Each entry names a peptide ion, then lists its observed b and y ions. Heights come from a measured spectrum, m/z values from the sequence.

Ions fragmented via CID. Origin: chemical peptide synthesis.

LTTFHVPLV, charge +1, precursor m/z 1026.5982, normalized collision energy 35
{909.519, 0.060} = b8;{699.382, 1.000} = b6;{600.314, 0.090} = b5;{564.350, 0.020} = y5

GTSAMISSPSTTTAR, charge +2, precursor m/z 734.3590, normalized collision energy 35
{1293.599, 0.020} = b14;{1222.562, 0.020} = b13;{1151.573, 0.110} = y11;{1121.514, 0.020} = b12;{1020.467, 0.440} = b11
{919.419, 0.010} = b10;{907.448, 1.000} = y9;{820.416, 0.610} = y8;{705.848, 0.060} = y14++;{655.324, 0.030} = y13++
{648.302, 0.200} = b7;{636.331, 0.020} = y6;{576.290, 0.040} = y11++;{561.270, 0.260} = b6;{549.299, 0.030} = y5
{448.186, 0.180} = b5;{367.196, 0.010} = y7++;{347.204, 0.030} = y3

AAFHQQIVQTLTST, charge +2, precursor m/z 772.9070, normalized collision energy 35
{1338.716, 0.050} = b12;{1237.669, 0.250} = b11;{1124.585, 0.110} = b10;{1118.605, 0.010} = y10;{1023.537, 0.290} = b9
{990.547, 0.010} = y9;{895.478, 0.400} = b8;{862.488, 0.020} = y8;{796.410, 0.200} = b7;{749.404, 0.140} = y7
{737.388, 0.070} = y13++;{713.378, 0.510} = b13++;{701.870, 0.050} = y12++;{683.326, 0.090} = b6;{669.862, 1.000} = b12++
{650.336, 0.220} = y6;{628.336, 0.020} = y11++;{619.338, 0.230} = b11++;{562.796, 0.120} = b10++;{555.267, 0.060} = b5
{522.277, 0.100} = y5;{512.272, 0.040} = b9++;{427.209, 0.040} = b4;{421.229, 0.040} = y4;{308.145, 0.060} = y3
{290.150, 0.020} = b3

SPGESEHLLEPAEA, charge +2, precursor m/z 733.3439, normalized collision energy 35
{1247.590, 0.070} = b12;{1095.532, 0.030} = y10;{1079.500, 1.000} = b10;{950.458, 0.250} = b9;{879.457, 0.020} = y8
{837.374, 0.040} = b8;{724.290, 0.120} = b7;{689.828, 0.600} = y13++;{688.820, 0.460} = b13++;{629.314, 0.010} = y6
{624.299, 0.080} = b12++;{588.780, 0.050} = b11++;{587.231, 0.020} = b6;{540.254, 0.020} = b10++;{516.230, 0.090} = y5
{387.187, 0.500} = y4;{371.156, 0.020} = b4;{290.135, 0.010} = y3;{219.098, 0.010} = y2

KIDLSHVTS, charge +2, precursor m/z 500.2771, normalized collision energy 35
{871.452, 0.150} = y8;{793.457, 0.410} = b7;{758.368, 0.140} = y7;{694.388, 0.250} = b6;{643.341, 0.060} = y6
{557.329, 0.040} = b5;{530.257, 0.080} = y5;{470.297, 0.070} = b4;{447.756, 1.000} = b8++;{443.225, 0.080} = y4
{436.230, 0.020} = y8++;{397.232, 0.390} = b7++;{357.213, 0.090} = b3;{347.698, 0.170} = b6++;{306.166, 0.020} = y3
{242.186, 0.030} = b2;{207.098, 0.190} = y2

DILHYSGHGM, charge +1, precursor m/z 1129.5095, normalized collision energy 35
{1014.483, 0.420} = y9;{980.458, 0.660} = b9;{923.437, 1.000} = b8;{901.398, 0.370} = y8;{788.314, 0.640} = y7
{786.378, 0.320} = b7;{729.357, 0.340} = b6;{651.255, 0.460} = y6;{642.325, 0.570} = b5;{488.192, 0.140} = y5
{479.261, 0.290} = b4;{401.160, 0.020} = y4;{344.139, 0.030} = y3

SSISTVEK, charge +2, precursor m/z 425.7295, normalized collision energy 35
{763.420, 0.044} = y7;{704.346, 0.029} = b7;{676.388, 1.000} = y6;{563.304, 0.882} = y5;{476.235, 0.103} = b5
{382.213, 0.029} = y7++;{375.187, 0.074} = b4;{338.697, 0.250} = y6++;{288.155, 0.059} = b3;{276.155, 0.029} = y2
{175.071, 0.265} = b2;{147.113, 0.118} = y1

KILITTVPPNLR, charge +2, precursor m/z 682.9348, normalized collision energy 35
{1236.767, 0.050} = y11;{1190.751, 0.010} = b11;{1123.683, 0.180} = y10;{1010.599, 0.170} = y9;{897.515, 0.460} = y8
{866.571, 0.020} = b8;{796.468, 0.230} = y7;{769.518, 0.490} = b7;{695.420, 0.170} = y6;{670.450, 0.070} = b6
{618.887, 0.050} = y11++;{596.352, 1.000} = y5;{569.402, 0.070} = b5;{499.299, 0.020} = y4;{468.354, 0.110} = b4
{355.270, 0.040} = b3;{242.186, 0.020} = b2

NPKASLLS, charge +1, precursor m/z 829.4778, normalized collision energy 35
{724.435, 1.000} = b7;{715.435, 0.080} = y7;{618.382, 0.500} = y6;{611.351, 0.350} = b6;{498.267, 0.040} = b5
{411.235, 0.050} = b4;{340.198, 0.040} = b3

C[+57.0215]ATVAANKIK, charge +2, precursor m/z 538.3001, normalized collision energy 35
{929.487, 0.392} = b9;{915.562, 0.039} = y9;{844.525, 0.961} = y8;{816.403, 0.137} = b8;{743.477, 0.529} = y7
{688.308, 0.020} = b7;{644.409, 1.000} = y6;{574.265, 0.196} = b6;{573.372, 0.373} = y5;{503.228, 0.118} = b5
{502.335, 0.196} = y4;{465.247, 0.039} = b9++;{458.285, 0.118} = y9++;{432.191, 0.118} = b4;{422.766, 0.177} = y8++
{408.705, 0.020} = b8++;{388.292, 0.098} = y3;{372.242, 0.020} = y7++;{333.123, 0.314} = b3;{322.708, 0.020} = y6++
{260.197, 0.059} = y2;{232.075, 0.235} = b2